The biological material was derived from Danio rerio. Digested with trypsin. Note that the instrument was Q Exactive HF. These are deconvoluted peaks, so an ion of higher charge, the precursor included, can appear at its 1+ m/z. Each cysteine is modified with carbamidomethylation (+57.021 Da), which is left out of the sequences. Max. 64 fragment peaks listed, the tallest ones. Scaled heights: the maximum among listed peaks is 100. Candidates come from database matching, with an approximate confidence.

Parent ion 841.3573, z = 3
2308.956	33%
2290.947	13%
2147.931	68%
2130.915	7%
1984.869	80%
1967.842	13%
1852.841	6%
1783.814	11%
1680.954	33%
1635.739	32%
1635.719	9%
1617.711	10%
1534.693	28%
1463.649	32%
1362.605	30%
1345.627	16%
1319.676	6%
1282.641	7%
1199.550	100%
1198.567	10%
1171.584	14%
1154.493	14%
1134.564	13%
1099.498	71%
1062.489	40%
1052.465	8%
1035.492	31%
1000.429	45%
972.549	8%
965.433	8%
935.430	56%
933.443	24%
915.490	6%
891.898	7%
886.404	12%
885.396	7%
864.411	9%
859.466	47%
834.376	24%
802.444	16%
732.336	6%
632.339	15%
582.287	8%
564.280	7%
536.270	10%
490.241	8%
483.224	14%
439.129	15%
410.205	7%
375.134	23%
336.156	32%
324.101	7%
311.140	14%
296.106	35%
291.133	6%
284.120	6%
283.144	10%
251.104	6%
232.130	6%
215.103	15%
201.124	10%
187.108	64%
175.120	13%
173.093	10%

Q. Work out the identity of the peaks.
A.
mz,ion
173.093,internal TA
175.120,y1
187.108,a2
215.103,b2
296.106,internal CY-CO
324.101,internal CY
336.156,internal SFT
375.134,b3
439.129,internal CYD
490.241,y3
732.336,y11++
834.376,y6
891.898,y14++
933.443,y7
935.430,y15++
1062.489,y8
1154.493,y18++
1199.550,y9
1362.605,y10
1463.649,y11
1534.693,y12
1617.711,y13-H2O
1635.739,y13
1967.842,y16-NH3
1984.869,y16
2130.915,y17-NH3
2147.931,y17
2290.947,y18-NH3

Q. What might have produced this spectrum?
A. {"DVCYDSFTATYHEVNTEWER": "99%"}

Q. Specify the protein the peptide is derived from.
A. Fibronectin (fn1a, B0S602), residues 2297 to 2316.

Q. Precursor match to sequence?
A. Calc. m/z 841.3570, error +0.3 ppm.

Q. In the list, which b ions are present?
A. b2 and b3.

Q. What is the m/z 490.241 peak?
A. For m/z 490.241, the assignment is y3: the last 3 residues (WER), charge 1+.